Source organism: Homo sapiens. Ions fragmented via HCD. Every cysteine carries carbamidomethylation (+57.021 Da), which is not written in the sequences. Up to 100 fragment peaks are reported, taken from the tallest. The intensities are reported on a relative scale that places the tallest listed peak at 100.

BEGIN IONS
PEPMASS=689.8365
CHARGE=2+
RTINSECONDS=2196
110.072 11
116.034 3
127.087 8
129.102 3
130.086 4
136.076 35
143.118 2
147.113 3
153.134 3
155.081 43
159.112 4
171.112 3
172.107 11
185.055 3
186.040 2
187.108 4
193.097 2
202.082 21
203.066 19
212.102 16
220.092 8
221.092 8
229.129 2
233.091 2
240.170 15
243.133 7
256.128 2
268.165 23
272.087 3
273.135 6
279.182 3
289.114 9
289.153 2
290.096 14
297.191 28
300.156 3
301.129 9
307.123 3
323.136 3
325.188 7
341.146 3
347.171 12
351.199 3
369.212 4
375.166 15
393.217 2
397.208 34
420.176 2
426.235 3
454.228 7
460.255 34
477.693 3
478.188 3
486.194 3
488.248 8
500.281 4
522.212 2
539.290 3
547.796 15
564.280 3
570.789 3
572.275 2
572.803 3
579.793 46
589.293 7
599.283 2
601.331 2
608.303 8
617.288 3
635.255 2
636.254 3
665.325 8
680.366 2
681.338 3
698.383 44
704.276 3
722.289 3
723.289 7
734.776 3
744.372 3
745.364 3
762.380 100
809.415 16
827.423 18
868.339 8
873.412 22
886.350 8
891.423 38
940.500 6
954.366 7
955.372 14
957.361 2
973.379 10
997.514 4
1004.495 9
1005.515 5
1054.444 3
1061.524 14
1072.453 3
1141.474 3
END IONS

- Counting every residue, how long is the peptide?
  Residue count: 13.

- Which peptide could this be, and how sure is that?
  1. YGPGIEPTGNM(+15.99)VK (99%)

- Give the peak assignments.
  m/z 129.102: y1-H2O
m/z 130.086: y1-NH3
m/z 136.076: Imm-Y
m/z 147.113: y1
m/z 193.097: a2
m/z 212.102: internal GPG
m/z 221.092: b2
m/z 256.128: internal PTG
m/z 268.165: internal PGI
m/z 300.156: internal GIE
m/z 325.188: internal GPGI
m/z 347.171: a4
m/z 375.166: b4
m/z 393.217: y3
m/z 397.208: internal PGIE
m/z 460.255: a5
m/z 488.248: b5
m/z 500.281: y5-CH4SO
m/z 547.796: y11-CH4SO(2+)
m/z 564.280: y5
m/z 570.789: y11-H2O(2+)
m/z 579.793: y11(2+)
m/z 589.293: a6
m/z 599.283: b6-H2O
m/z 601.331: y6-CH4SO
m/z 608.303: y12(2+)
m/z 617.288: b6
m/z 665.325: y6
m/z 698.383: y7-CH4SO
m/z 744.372: y7-H2O
m/z 762.380: y7
m/z 827.423: y8-CH4SO
m/z 873.412: y8-H2O
m/z 891.423: y8
m/z 1061.524: y10

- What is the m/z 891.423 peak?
  m/z 891.423 corresponds to y8, i.e. the last 8 residues (EPTGNMVK), charge 1+.

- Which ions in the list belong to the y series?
  y1, y3, y5, y6, y7, y8, y10, y11 and y12.